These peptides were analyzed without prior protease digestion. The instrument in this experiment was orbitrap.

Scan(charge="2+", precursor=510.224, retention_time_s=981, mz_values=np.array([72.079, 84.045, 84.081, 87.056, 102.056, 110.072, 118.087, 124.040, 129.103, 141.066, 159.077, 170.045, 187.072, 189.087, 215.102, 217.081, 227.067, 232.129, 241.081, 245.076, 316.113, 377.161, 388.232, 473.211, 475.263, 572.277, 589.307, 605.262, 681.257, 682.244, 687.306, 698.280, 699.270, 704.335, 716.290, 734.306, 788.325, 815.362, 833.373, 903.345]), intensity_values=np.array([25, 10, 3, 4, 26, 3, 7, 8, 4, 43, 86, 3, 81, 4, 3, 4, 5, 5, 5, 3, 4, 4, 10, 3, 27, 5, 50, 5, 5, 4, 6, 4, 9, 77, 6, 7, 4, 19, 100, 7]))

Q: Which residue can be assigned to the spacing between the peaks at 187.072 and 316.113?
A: A difference of 129.041 is observed; it matches glutamate (E), residue mass 129.043.

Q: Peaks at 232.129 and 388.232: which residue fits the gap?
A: The spacing of 156.103 matches arginine (R), whose residue mass is 156.101.

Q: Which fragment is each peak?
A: 118.087 is y1 +V | 232.129 is y2 +N | 388.232 is y3 +R | 475.263 is y4 +S | 589.307 is y5 +N | 704.335 is y6 +D | 833.373 is y7 +E | 187.072 is b2 +GE | 316.113 is b3 +E | 788.325 is b7 | 215.102 is y2-NH3 | 572.277 is y5-NH3 | 687.306 is y6-NH3 | 815.362 is y7-H2O | 159.077 is a2 | 217.081 is ED-CO internal | 227.067 is ED-H2O internal | 245.076 is ED internal | 473.211 is DNSR internal | 72.079 is Imm-V | 84.045 is Imm-E-H2O | 87.056 is Imm-N | 102.056 is Imm-E

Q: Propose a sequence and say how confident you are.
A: GEEDNSRNV (near certain)